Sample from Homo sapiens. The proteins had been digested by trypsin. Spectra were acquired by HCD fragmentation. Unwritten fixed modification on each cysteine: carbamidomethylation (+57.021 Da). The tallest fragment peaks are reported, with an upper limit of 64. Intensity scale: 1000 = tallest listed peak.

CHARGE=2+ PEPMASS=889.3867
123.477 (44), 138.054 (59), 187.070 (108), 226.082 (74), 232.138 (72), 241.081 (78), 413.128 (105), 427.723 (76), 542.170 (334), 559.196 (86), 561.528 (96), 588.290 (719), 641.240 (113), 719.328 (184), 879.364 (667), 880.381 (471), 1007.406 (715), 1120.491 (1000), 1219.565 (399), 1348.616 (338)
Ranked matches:
#1 QDGEEVLQCMPVCGR (0.99)
Mods: only the fixed ones
Chemical formula: C70H116N22O26S3
Theoretical neutral mass: 1776.7593 Da
Precursor mass error: -0.3 ppm
Explained intensity: 94%
Cleavages seen: 8 of 14
Protein: Complement C1r subcomponent-like protein (C1RL, Q9NZP8)
Location: 220-234
Observed mass: 1776.759 Da
Assigned peaks: 232.138 -> y2, 588.290 -> y5, 719.328 -> y6, 879.364 -> y7, 1007.406 -> y8, 1120.491 -> y9, 1219.565 -> y10, 1348.616 -> y11, 559.196 -> b5, 226.082 -> b2-18, 413.128 -> b4-17, 542.170 -> b5-17, 641.240 -> b6-17, 880.381 -> parent-18^2, 187.070 -> internal GE